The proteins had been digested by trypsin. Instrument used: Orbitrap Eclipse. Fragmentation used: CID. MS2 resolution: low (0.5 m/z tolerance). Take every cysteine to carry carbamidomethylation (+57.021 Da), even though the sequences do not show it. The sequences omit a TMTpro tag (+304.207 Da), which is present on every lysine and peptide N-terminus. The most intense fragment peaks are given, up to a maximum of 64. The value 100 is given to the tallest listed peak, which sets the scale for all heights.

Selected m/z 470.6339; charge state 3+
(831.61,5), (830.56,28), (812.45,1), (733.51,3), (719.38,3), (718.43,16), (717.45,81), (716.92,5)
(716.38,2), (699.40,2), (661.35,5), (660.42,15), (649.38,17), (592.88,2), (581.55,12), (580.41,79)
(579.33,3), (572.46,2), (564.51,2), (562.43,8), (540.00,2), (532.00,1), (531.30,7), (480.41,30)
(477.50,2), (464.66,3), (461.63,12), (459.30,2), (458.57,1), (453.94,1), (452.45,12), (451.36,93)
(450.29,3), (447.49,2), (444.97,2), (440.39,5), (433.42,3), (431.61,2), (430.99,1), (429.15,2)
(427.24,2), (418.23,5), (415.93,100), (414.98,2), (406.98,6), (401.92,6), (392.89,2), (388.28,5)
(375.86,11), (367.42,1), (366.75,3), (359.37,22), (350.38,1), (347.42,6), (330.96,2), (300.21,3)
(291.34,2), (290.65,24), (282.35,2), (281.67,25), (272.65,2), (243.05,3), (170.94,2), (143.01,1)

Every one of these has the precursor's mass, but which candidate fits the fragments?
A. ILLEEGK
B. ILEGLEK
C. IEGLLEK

B, sequence ILEGLEK.

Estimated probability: 98%
Interpreted peaks:
mz,ion
415.93,b5^2
451.36,y1
717.45,b4
580.41,y2
480.41,b6^2
830.56,b5
290.65,y2^2
359.37,b4^2
718.43,b4 isotope
660.42,b3
452.45,y1 isotope
581.55,y2 isotope
375.86,y4^2
562.43,y2-H2O
531.30,b2
347.42,y3^2
661.35,b3 isotope
440.39,y5^2
418.23,b1
831.61,b5 isotope
366.75,y4-H2O^2
699.40,b4-H2O